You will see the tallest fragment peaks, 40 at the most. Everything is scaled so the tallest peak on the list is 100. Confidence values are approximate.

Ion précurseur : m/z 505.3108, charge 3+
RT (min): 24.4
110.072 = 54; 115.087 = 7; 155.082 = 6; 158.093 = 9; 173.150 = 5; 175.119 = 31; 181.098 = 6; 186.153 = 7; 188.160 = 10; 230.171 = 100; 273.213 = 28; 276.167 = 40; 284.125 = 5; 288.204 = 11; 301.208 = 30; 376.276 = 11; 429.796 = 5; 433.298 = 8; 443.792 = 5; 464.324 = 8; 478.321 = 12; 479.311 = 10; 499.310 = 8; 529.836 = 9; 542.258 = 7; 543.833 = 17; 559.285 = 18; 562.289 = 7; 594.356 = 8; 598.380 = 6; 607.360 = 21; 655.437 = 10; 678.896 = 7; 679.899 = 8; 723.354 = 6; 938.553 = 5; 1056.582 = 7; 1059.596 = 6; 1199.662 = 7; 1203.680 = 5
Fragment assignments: y1 = 175.12 | y2 = 276.17 | y5 = 559.29 | y9 2+ = 607.36 | b1 = 301.21 | b3 = 499.31 | b4 = 598.38 | b5 2+ = 478.32 | y1-NH3 = 158.09 | y5-NH3 = 542.26 | a1 = 273.21 | int. PGE = 284.13 | int. PTVK(tmt) = 655.44 | intact tag = 230.17
Peptide: (tmt)-APTVK(tmt)PGETR (prob. 0.99)
Molecular formula: C61[13C]8H118N16[15N]2O19
Mass error: +5.0 ppm
Matched intensity: 57%
Backbone bonds with an ion: 6 of 9
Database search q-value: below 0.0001
Measured neutral mass: 1512.911 Da
Stretches of unproven order: P2-T3, P6-E8

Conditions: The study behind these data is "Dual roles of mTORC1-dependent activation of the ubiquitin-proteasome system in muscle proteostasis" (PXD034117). Organism: Mus musculus. Sample conditions: material: skeletal muscle. Enzyme: trypsin. Spectrometer: Q Exactive HF.